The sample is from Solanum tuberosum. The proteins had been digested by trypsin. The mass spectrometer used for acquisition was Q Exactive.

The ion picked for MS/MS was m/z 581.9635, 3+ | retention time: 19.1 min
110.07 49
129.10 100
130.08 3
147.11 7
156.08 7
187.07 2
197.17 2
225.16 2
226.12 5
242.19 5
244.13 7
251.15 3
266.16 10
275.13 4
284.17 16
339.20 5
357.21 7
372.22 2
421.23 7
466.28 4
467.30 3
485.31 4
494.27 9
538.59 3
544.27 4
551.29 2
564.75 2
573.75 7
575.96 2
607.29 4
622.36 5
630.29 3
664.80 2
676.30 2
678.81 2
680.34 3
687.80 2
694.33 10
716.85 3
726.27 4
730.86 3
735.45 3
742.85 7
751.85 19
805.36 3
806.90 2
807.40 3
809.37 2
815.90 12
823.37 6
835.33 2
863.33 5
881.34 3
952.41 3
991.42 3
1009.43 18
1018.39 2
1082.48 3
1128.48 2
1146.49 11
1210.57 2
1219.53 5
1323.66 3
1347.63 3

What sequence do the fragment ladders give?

The precursor at m/z 581.9635, charge 3+, has a neutral mass of 1742.869 Da.

y series, C-terminal end first, starting from the mass of water plus a proton (19.018):
y1 147.11: +128.09 = K
y2 284.17: +137.06 = H
y3 421.23: +137.06 = H
y? 607.29: +186.06 = a gap that fits W, or A + D, or E + G (order open)
y? 694.33: +87.04 = S
y? 823.37: +129.04 = E
y? 952.41: +129.04 = E
y? 1009.43: +57.02 = G
y? 1146.49: +137.06 = H
Final y -> MH+: 597.39 = a stretch that the mass alone does not identify

Here is the b series, read from the N-terminus and starting from a proton (1.007):
b2 242.19: +241.18 = a gap that fits K + L/I (order open)
b3 357.21: +115.02 = D
b4 485.31: +128.10 = K
b6 735.45: +250.14 = a gap that fits H + L/I (order open)
b? 1323.66: +588.21 = a stretch that the mass alone does not identify
Spacing between the final b ion and MH+ minus water: 402.21 = a stretch that the mass alone does not identify

From b 485.31, y 1146.49 and the neutral mass: 113.08 = L/I

These singly charged ions give only part of the sequence: [241.18 Da]DKLHGEES[186.06 Da]HHK. Read L as L or I.

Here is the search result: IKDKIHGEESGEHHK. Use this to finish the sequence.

- IK: calculated 241.179, observed 241.18
- GE: calculated 186.064, observed 186.06
Calculated mass 1742.870 Da; observed 1742.869 Da.

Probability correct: 99%
Ions assigned:
110.07 → H immonium
129.10 → y1-H2O
147.11 → y1
187.07 → GE internal
225.16 → b2-NH3
242.19 → b2
244.13 → KD internal
251.15 → IH internal
266.16 → y2-H2O
275.13 → HH internal
284.17 → y2
339.20 → b3-H2O
357.21 → b3
372.22 → KDK internal
421.23 → y3
467.30 → b4-H2O
485.31 → b4
494.27 → DKIH internal
544.27 → y14^3+
564.75 → y10-H2O^2+
573.75 → y10^2+
575.96 → prec-H2O^3+
607.29 → y5
630.29 → y11^2+
694.33 → y6
730.86 → b13^2+
735.45 → b6
742.85 → y13-H2O^2+
751.85 → y13^2+
805.36 → y7-H2O
806.90 → y14-H2O^2+
807.40 → y14-H2O^2+ iso1
815.90 → y14^2+
823.37 → y7
952.41 → y8
991.42 → y9-H2O
1009.43 → y9
1128.48 → y10-H2O
1146.49 → y10
1323.66 → b12